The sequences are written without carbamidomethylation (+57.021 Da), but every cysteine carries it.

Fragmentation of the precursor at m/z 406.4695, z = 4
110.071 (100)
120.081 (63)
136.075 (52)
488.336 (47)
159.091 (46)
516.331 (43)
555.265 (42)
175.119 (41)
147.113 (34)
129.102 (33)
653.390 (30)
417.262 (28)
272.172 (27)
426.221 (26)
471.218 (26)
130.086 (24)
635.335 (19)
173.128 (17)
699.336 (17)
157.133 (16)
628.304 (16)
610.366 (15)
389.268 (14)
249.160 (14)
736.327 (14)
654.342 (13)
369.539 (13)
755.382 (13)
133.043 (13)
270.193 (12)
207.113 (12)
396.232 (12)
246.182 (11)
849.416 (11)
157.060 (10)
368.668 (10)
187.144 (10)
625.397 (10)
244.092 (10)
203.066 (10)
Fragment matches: 147.113 is y1, 246.182 is y2, 270.193 is b2, 417.262 is b3, 516.331 is b4, 653.390 is b5, 129.102 is y1-H2O, 130.086 is y1-NH3, 389.268 is a3, 488.336 is a4, 625.397 is a5, 244.092 is int(NE), 110.071 is imm. H, 120.081 is imm. F, 159.091 is imm. W
Top hit: RLFVHWASHNEVK
Confidence: 99%
Modified residues: none
Calculated mass: 1621.8477 Da
Bonds covered: 6 of 12
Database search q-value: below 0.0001
Organism: Toxoplasma gondii
Neutral mass: 1621.849 Da

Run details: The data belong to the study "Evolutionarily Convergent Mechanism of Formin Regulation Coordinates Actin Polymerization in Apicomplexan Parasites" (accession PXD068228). The sample derives from Toxoplasma gondii ME49. Sample details: strain: ME49; extract: in-gel tryptic digest. Proteins were cut into peptides with trypsin. Data were collected on Orbitrap Eclipse.